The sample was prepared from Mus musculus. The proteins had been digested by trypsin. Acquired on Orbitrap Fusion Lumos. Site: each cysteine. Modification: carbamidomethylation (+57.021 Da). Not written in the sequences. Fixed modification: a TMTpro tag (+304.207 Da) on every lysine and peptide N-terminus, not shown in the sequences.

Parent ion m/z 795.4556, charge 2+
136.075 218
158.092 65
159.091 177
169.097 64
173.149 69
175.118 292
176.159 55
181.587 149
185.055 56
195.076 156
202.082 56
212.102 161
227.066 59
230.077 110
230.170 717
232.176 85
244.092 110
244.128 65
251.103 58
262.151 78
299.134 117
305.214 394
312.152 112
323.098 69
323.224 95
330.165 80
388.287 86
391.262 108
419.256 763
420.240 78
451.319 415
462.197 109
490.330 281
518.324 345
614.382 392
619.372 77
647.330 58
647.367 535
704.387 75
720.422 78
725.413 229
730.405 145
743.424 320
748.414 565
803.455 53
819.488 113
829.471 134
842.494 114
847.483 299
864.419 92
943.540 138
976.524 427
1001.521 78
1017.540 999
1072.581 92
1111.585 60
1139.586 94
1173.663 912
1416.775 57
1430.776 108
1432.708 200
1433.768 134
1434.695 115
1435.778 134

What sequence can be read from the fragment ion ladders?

Precursor (2+) at m/z 795.4556: neutral mass 1588.897 Da.

The y series is read from the C-terminus and starts from water plus a proton (19.018):
y1 451.319: +432.301 = K(+304.21)
y2 614.382: +163.063 = Y
y3 743.424: +129.042 = E
y4 842.494: +99.070 = V
y5 943.540: +101.046 = T
y6 1072.581: +129.041 = E
What remains between the final y ion and the whole peptide (MH+)? 517.32 = possibly G + R, or N + V, after taking off the terminal +304.21

Series: b; read from: N-terminus; start: a proton (1.007):
b1 419.256: +418.249 = N with the terminal +304.21
b2 518.324: +99.068 = V
b3 647.367: +129.043 = E
b4 748.414: +101.047 = T
b5 847.483: +99.069 = V
b6 976.524: +129.041 = E
b7 1139.586: +163.062 = Y
The whole peptide (MH+ - H2O) lies 432.31 above the last b ion, matching K(+304.21)

Calculated mass 1588.896 Da; matched peptide NVETVEYK.

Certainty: secure, 99%
Assignments:
imm. Y: 136.08
tag ion: 305.21
int VET-H2O: 312.15
int VET: 330.17
a1: 391.26
b1: 419.26
y1: 451.32
a2: 490.33
b2: 518.32
y2: 614.38
a3: 619.37
b3: 647.37
a4: 720.42
y3-H2O: 725.41
b4-H2O: 730.41
y3: 743.42
b4: 748.41
a5: 819.49
b5-H2O: 829.47
y4: 842.49
b5: 847.48
y5: 943.54
b6: 976.52
y6: 1072.58
a7: 1111.59
b7: 1139.59